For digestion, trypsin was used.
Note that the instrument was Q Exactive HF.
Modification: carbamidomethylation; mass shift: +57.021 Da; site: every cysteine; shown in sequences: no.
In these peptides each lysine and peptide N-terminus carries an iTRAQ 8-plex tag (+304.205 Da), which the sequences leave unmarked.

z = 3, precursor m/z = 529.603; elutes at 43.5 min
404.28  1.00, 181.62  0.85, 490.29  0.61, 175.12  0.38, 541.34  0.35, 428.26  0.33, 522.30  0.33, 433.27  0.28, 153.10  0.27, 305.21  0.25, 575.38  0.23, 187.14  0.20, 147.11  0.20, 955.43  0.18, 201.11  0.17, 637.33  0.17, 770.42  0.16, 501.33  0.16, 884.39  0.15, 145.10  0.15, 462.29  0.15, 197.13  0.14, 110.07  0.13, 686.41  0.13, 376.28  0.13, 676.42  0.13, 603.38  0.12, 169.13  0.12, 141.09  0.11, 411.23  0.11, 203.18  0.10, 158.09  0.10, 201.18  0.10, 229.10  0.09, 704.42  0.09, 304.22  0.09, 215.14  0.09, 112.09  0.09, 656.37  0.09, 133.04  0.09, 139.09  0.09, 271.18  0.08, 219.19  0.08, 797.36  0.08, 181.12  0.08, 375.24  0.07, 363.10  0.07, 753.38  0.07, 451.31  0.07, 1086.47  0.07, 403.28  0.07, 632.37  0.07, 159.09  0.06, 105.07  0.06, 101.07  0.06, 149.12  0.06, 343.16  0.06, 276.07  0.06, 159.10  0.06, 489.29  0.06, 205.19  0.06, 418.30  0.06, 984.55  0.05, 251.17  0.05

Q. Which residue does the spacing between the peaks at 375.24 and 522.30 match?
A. For a gap of 147.06, the match is phenylalanine (F), with residue mass 147.07.

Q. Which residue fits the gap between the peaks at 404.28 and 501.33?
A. Gap 97.05: proline (P), residue mass 97.05.

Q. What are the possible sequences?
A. VPMASCDFSIR - 0.99

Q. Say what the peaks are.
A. {"112.09": "Imm-R-17", "133.04": "Imm-C(cam)", "158.09": "y1-17", "175.12": "y1", "271.18": "y2-17", "363.10": "int(SCD)", "375.24": "y3", "376.28": "a1", "404.28": "b1", "501.33": "b2", "522.30": "y4", "632.37": "b3", "637.33": "y5", "797.36": "y6", "884.39": "y7", "955.43": "y8", "1086.47": "y9"}